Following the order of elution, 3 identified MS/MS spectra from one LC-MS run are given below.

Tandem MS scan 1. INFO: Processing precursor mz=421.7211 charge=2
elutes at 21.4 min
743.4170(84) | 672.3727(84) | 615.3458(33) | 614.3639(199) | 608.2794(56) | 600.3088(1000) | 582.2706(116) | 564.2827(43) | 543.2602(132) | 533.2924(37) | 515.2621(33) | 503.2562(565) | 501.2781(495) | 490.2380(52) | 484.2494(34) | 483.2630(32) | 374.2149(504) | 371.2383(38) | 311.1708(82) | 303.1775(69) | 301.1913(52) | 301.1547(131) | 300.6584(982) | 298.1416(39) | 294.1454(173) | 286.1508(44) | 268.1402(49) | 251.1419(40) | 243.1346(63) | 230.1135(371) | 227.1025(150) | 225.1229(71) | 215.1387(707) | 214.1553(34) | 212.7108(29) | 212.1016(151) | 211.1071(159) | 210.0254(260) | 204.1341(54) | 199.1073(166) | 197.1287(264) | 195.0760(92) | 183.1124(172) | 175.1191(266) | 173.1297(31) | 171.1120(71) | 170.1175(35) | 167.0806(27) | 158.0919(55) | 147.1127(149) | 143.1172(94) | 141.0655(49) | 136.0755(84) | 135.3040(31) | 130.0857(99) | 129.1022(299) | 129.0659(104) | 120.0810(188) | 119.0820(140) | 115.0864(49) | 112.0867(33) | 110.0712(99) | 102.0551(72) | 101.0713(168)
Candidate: ELPEAQR
ID confidence: high, 90%
Modified residues: none | Formula: C35H59N11O13 | Monoisotopic mass: 841.4294 Da | Precursor error: -2.1 ppm | Matched intensity: 49% | Cleavages seen: 5 of 6 | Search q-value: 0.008 | Order taken from the database: E1-L2
Assigned peaks: y1 175.1191; y2 303.1775; y3 374.2149; y4 503.2562; y5 600.3088; y5^2 300.6584; b2 243.1346; y1-NH3 158.0919; y2-NH3 286.1508; b2-H2O 225.1229; a1 102.0551; a2 215.1387; int PE-CO 199.1073; int PE 227.1025; int PEA 298.1416; imm Q 101.0713; imm R-NH3 112.0867

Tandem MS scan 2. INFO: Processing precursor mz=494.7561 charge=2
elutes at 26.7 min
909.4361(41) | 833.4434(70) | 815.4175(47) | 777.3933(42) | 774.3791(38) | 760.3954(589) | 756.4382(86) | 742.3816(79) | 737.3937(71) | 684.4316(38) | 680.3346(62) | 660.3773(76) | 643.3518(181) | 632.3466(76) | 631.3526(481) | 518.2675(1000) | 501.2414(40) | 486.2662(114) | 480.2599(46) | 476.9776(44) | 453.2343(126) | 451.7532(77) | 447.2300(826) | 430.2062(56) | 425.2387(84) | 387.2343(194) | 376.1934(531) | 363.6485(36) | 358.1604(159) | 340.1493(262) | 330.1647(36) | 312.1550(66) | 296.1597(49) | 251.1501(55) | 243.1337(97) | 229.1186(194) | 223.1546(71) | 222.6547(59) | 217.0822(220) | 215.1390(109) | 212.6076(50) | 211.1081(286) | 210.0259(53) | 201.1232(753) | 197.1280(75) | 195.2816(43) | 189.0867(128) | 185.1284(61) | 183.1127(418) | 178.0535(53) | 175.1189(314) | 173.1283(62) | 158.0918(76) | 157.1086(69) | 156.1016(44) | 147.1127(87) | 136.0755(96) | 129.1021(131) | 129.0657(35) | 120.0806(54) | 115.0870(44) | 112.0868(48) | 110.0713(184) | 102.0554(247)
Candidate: EVELAAGSGR
ID confidence: very high, 98%
Modified residues: none | Formula: C40H69N13O16 | Monoisotopic mass: 987.4985 Da | Precursor error: -0.9 ppm | Matched intensity: 65% | Cleavages seen: 6 of 9 | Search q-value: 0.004 | Order taken from the database: E1-V2, G7-G9
Assigned peaks: y1 175.1189; y4 376.1934; y5 447.2300; y6 518.2675; y7 631.3526; y8 760.3954; b2 229.1186; b3 358.1604; y1-H2O 157.1086; y1-NH3 158.0918; y5-NH3 430.2062; y6-NH3 501.2414; y8-H2O 742.3816; b2-H2O 211.1081; b3-H2O 340.1493; b4-H2O 453.2343; a1 102.0554; a2 201.1232; a3 330.1647; int AG 129.0657; int LA 185.1284; int EL-CO 215.1390; int EL 243.1337; imm R-NH3 112.0868

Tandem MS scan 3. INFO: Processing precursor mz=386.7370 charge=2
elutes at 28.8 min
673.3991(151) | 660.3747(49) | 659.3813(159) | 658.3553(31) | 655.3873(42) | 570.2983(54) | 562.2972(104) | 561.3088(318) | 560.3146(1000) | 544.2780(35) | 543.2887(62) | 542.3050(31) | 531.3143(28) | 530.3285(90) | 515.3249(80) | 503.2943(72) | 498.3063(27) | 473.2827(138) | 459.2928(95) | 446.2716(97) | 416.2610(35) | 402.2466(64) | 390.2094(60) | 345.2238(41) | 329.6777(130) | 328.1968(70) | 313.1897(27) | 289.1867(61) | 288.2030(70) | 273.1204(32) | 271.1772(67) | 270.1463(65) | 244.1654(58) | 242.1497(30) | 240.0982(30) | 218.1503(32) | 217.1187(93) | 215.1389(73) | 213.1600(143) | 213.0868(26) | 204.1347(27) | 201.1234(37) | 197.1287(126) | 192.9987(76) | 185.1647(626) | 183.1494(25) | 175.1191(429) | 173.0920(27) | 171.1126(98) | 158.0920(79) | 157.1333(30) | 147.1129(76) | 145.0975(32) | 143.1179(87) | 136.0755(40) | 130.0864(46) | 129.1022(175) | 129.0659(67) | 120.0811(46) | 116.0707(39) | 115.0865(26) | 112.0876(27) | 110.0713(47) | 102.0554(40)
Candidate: VLSGAGLR
ID confidence: very high, 99%
Modified residues: none | Formula: C33H61N11O10 | Monoisotopic mass: 771.4603 Da | Precursor error: -1.1 ppm | Matched intensity: 54% | Cleavages seen: 7 of 7 | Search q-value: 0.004 | Order taken from the database: none
Assigned peaks: y1 175.1191; y2 288.2030; y3 345.2238; y4 416.2610; y5 473.2827; y6 560.3146; y7 673.3991; b2 213.1600; y1-NH3 158.0920; y2-NH3 271.1772; y3-NH3 328.1968; y6-H2O 542.3050; y6-NH3 543.2887; y7-H2O 655.3873; a2 185.1647; int GA 129.0659; int GL-CO 143.1179; int GL 171.1126; int LS 201.1234; int AGL 242.1497; int SGAG 273.1204; imm R-NH3 112.0876

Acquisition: The peptides come from proteins digested with trypsin.